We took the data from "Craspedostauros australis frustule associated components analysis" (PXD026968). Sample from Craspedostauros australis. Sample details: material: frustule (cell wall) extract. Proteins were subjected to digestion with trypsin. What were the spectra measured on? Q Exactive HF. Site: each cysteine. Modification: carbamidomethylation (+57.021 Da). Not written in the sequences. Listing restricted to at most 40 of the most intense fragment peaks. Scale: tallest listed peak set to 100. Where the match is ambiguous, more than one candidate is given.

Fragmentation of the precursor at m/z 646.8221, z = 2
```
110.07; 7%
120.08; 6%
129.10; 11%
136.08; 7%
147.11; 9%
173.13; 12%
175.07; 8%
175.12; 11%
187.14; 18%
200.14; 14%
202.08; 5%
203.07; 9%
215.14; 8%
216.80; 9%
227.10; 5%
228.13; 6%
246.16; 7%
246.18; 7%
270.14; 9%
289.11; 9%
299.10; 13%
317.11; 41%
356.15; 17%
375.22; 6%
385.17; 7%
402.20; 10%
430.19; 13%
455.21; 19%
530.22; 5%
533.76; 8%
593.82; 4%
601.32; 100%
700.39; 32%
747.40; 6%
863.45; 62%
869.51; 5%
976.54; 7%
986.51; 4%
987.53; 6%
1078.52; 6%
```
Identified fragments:
y1 +K	147.11
y2 +V	246.18
y3 +E	375.22
y5 +PE	601.32
y6 +V	700.39
y7 +Y	863.45
y8 +I	976.54
b2 +DS	203.07
b3 +N	317.11
b4 +I	430.19
y1-H2O	129.10
b3-H2O	299.10
a2	175.07
a3	289.11
a4	402.20
int(NI-CO)	200.14
int(SN)	202.08
int(PE)	227.10
int(NI)	228.13
int(PEE)	356.15
int(VPEE)	455.21
immonium Y	136.08
Peptide matches:
1. DSNIYVPEEVK | 0.99
Modifications: none
Elemental formula: C57H89N13O21
Calculated mass: 1291.6296 Da
Precursor mass error: +0.0 ppm
Share of listed intensity explained: 75%
Bonds covered: 8 of 10
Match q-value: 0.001
Observed mass: 1291.630 Da